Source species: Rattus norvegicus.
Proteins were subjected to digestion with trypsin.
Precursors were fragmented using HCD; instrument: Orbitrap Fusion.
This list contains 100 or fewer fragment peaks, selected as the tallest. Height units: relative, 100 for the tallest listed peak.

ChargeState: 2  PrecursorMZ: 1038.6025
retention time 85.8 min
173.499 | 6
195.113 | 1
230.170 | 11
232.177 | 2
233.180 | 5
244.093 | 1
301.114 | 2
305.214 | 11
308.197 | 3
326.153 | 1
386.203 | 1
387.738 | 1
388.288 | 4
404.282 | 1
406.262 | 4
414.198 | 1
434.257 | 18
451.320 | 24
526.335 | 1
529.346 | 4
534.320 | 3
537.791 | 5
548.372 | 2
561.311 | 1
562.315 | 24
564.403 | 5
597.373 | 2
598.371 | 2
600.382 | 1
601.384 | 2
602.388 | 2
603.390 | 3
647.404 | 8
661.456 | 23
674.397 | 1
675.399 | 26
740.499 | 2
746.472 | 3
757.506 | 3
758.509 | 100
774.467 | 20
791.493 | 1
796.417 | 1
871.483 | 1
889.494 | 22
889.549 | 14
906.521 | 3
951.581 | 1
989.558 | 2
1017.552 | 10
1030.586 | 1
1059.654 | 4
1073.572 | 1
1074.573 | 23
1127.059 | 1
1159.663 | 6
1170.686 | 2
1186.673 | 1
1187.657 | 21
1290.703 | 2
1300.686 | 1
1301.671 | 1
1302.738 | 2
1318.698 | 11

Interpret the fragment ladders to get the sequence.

Neutral mass 2075.190 Da (precursor m/z 1038.6025, 2+).

y series (read from the C-terminus; start 19.018, water plus a proton):
y1 451.320: +432.302 = K(+304.21)
y2 564.403: +113.083 = L/I
y3 661.456: +97.053 = P
y4 758.509: +97.053 = P
y5 889.549: +131.040 = M
y7 1059.654: +170.105 = a gap (could be A + V, or G + L/I, in either order)
y9 1302.738: +243.084 = a gap (could be D + Q, or E + N, or G + W, in either order)
Intact peptide (MH+) less the final y ion: 773.46 = a gap of unknown composition

b series, read from the N-terminus, beginning at a proton (1.007):
b1 434.257: +433.250 = E with the terminal +304.21
b2 562.315: +128.058 = Q
b3 675.399: +113.084 = L/I
b4 774.467: +99.068 = V
b5 889.494: +115.027 = D
b6 1017.552: +128.058 = Q
b7 1074.573: +57.021 = G
b8 1187.657: +113.084 = L/I
b9 1318.698: +131.041 = M

The peptide matched here is [TMTpro]-EQLVDQGIMPPLK[TMTpro]; its mass is calculated as 2075.195 Da. The mass differences alone cannot distinguish L from I.

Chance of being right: 0.99
Fragment assignments:
mz,ion
451.320,y1
564.403,y2
661.456,y3
758.509,y4
889.549,y5
1059.654,y7
1302.738,y9
434.257,b1
562.315,b2
675.399,b3
774.467,b4
889.494,b5
1017.552,b6
1074.573,b7
1187.657,b8
1318.698,b9
740.499,y4-H2O
1170.686,y8-NH3
871.483,b5-H2O
1300.686,b9-H2O
1301.671,b9-NH3
406.262,a1
534.320,a2
647.404,a3
746.472,a4
989.558,a6
1159.663,a8
1290.703,a9
195.113,internal-PP
244.093,internal-DQ
301.114,internal-DQG
308.197,internal-PPL
326.153,internal-MPP
414.198,internal-DQGI
305.214,tag ion